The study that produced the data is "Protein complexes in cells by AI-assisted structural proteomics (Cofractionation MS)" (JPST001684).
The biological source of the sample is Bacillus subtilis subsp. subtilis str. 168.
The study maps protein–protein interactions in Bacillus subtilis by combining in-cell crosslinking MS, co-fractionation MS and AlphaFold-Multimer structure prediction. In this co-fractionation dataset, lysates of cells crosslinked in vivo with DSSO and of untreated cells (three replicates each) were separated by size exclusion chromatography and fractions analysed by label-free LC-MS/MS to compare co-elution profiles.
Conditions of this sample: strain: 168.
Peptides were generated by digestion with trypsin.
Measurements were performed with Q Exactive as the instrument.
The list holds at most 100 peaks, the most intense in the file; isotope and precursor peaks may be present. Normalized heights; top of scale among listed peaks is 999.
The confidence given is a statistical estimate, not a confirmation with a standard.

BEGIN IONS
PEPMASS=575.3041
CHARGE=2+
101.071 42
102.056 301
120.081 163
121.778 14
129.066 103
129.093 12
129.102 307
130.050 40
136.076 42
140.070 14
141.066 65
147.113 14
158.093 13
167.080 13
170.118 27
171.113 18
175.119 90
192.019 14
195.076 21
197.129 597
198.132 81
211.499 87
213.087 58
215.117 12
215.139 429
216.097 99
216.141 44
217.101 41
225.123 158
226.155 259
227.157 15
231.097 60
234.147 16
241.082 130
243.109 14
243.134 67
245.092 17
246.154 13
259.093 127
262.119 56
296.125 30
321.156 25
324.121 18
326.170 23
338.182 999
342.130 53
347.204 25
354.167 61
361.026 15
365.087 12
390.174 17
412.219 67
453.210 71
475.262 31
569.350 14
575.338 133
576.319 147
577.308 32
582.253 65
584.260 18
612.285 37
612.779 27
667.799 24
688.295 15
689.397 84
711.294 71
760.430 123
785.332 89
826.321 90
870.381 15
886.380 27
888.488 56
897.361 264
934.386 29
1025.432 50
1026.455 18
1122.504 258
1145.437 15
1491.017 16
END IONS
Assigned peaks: no assignments
Top hit: no confident match
Measured neutral mass: 1148.594 Da